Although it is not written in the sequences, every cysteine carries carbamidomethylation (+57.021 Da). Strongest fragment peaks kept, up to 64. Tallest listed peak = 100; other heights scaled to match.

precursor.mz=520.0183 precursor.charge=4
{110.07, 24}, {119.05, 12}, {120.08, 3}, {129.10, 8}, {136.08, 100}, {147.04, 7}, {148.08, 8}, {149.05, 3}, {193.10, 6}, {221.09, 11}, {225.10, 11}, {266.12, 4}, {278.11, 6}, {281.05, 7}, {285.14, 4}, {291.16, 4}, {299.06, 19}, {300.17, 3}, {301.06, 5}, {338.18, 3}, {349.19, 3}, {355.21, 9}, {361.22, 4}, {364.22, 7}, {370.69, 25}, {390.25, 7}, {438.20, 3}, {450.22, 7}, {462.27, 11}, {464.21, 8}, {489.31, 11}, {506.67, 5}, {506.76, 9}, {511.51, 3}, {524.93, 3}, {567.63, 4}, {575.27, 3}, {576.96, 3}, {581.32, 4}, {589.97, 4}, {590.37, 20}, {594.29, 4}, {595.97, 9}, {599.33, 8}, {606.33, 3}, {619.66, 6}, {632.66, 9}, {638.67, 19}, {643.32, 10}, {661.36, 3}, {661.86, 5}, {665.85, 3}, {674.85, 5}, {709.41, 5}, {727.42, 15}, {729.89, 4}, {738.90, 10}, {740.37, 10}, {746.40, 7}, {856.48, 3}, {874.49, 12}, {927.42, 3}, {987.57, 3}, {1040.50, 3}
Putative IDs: no peptide assigned
Observed mass: 2076.044 Da

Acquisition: The sample was obtained from Homo sapiens. Protease used: trypsin. The experiment used HCD for fragmentation.